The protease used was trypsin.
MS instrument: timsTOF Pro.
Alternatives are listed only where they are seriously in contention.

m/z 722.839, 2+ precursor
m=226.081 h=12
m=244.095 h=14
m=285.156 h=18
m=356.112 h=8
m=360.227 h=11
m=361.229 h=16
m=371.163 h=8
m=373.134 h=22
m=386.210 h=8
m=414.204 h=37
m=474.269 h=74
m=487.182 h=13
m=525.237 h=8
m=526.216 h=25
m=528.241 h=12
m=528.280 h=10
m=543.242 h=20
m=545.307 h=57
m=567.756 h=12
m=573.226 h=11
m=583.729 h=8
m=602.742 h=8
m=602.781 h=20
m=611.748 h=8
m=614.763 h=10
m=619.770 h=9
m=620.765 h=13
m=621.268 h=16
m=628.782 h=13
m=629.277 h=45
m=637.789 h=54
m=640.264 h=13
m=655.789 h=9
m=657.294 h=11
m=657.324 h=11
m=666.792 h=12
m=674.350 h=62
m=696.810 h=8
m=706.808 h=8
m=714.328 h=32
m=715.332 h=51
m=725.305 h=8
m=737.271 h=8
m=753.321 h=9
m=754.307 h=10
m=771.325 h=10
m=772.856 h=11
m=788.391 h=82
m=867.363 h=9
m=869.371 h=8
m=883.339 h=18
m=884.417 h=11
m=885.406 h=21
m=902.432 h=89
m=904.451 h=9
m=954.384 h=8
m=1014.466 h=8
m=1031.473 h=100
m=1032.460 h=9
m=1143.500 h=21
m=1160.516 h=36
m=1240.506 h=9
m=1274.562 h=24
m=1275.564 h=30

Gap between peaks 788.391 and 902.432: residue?
Measured gap 114.041 versus residue mass 114.043: a match to asparagine (N).

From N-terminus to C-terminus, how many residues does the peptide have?
A total of 13 residues.

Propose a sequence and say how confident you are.
#1 AVNEENNEANNVK, probability 0.99

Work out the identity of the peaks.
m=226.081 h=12 [internal NE-H2O]
m=244.095 h=14 [internal NE]
m=285.156 h=18 [b3]
m=356.112 h=8 [?]
m=360.227 h=11 [y3]
m=361.229 h=16 [?]
m=371.163 h=8 [?]
m=373.134 h=22 [internal NEE]
m=386.210 h=8 [?]
m=414.204 h=37 [b4]
m=474.269 h=74 [y4]
m=487.182 h=13 [internal NEEN]
m=525.237 h=8 [b5-H2O]
m=526.216 h=25 [b5-NH3]
m=528.241 h=12 [?]
m=528.280 h=10 [y5-NH3]
m=543.242 h=20 [b5]
m=545.307 h=57 [y5]
m=567.756 h=12 [?]
m=573.226 h=11 [?]
m=583.729 h=8 [?]
m=602.742 h=8 [?]
m=602.781 h=20 [?]
m=611.748 h=8 [?]
m=614.763 h=10 [?]
m=619.770 h=9 [?]
m=620.765 h=13 [?]
m=621.268 h=16 [?]
m=628.782 h=13 [y11-H2O^2+]
m=629.277 h=45 [y11-NH3^2+]
m=637.789 h=54 [y11^2+]
m=640.264 h=13 [b6-NH3]
m=655.789 h=9 [?]
m=657.294 h=11 [b6]
m=657.324 h=11 [y6-NH3]
m=666.792 h=12 [?]
m=674.350 h=62 [y6]
m=696.810 h=8 [?]
m=706.808 h=8 [?]
m=714.328 h=32 [precursor-NH3^2+]
m=715.332 h=51 [?]
m=725.305 h=8 [?]
m=737.271 h=8 [?]
m=753.321 h=9 [b7-H2O]
m=754.307 h=10 [b7-NH3]
m=771.325 h=10 [b7]
m=772.856 h=11 [?]
m=788.391 h=82 [y7]
m=867.363 h=9 [?]
m=869.371 h=8 [?]
m=883.339 h=18 [b8-NH3]
m=884.417 h=11 [y8-H2O]
m=885.406 h=21 [y8-NH3]
m=902.432 h=89 [y8]
m=904.451 h=9 [?]
m=954.384 h=8 [b9-NH3]
m=1014.466 h=8 [y9-NH3]
m=1031.473 h=100 [y9]
m=1032.460 h=9 [?]
m=1143.500 h=21 [y10-NH3]
m=1160.516 h=36 [y10]
m=1240.506 h=9 [?]
m=1274.562 h=24 [y11]
m=1275.564 h=30 [y11 isotope]

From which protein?
Aconitate hydratase, mitochondrial (EDS130_LOCUS7616, A0A815U1Z0, Adineta ricciae), residues 637 to 649; the same sequence is also encoded elsewhere (other genes: 2).

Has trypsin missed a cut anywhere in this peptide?
Zero missed sites.

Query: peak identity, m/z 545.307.
The peak at m/z 545.307 is assigned to y5, which represents the last 5 residues (ANNVK), charge 1+.